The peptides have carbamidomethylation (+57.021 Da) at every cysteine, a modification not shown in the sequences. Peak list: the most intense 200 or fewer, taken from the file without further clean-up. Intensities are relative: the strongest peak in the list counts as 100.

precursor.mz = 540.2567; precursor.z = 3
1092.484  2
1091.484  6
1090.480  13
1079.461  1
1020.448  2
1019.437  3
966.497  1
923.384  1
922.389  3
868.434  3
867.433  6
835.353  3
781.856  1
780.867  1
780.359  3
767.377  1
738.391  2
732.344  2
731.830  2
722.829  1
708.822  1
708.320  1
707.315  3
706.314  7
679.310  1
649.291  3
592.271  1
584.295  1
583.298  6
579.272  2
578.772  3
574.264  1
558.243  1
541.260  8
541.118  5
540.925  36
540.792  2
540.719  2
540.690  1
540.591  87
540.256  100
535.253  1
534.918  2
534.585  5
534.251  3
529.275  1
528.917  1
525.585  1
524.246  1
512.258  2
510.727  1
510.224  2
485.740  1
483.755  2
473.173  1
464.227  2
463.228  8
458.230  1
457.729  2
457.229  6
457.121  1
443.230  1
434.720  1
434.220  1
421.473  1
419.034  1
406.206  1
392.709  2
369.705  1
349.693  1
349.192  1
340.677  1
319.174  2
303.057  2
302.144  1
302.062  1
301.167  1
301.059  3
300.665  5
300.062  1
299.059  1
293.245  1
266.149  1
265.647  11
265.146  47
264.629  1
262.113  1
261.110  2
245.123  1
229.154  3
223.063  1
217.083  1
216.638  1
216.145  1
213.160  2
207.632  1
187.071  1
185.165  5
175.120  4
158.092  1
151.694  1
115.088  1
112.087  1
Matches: {"RRTDAPSEGGEGSGSR": "99%"}
Modifications: none; Monoisotopic mass: 1617.7455 Da; Mass error: +1.7 ppm; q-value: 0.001
Fragment matches:
- 175.12: y1
- 319.17: y3
- 406.21: y4
- 463.23: y5
- 592.27: y6
- 649.29: y7
- 706.31: y8
- 835.35: y9
- 922.39: y10
- 1019.44: y11
- 510.22: y11(2+)
- 1090.48: y12
- 731.83: y15(2+)
- 207.63: b3(2+)
- 265.15: b4(2+)
- 300.67: b5(2+)
- 349.19: b6(2+)
- 392.71: b7(2+)
- 457.23: b8(2+)
- 485.74: b9(2+)
- 578.77: b11(2+)
- 679.31: b14(2+)
- 722.83: b15(2+)
- 158.09: y1-17
- 245.12: y2-17
- 302.14: y3-17
- 574.26: y6-18
- 512.26: b4-17
- 583.30: b5-17
- 340.68: b6-17(2+)
- 767.38: b7-17
- 534.25: prec-18(3+)
- 534.59: prec-17(3+)
- 540.26: prec(3+)
- 187.07: int. DA
- 217.08: int. TD
- 112.09: immonium R-17
- 265.65: b4(2+)+i
- 266.15: b4(2+)+2i
- 301.17: b5(2+)+i
- 457.73: b8(2+)+i
- 458.23: b8(2+)+2i
- 464.23: y5+i
- 510.73: y11(2+)+i
- 534.92: prec-17(3+)+i
- 535.25: prec-17(3+)+2i
- 540.59: prec(3+)+i
- 579.27: b11(2+)+i
- 707.32: y8+i
- 708.32: y8+2i
- 1020.45: y11+i
- 1091.48: y12+i
- 1092.48: y12+2i

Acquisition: Source organism: Arabidopsis thaliana. Experimental condition: extract: in-gel trypsin digest. Digestion enzyme: trypsin. Which instrument? Q Exactive.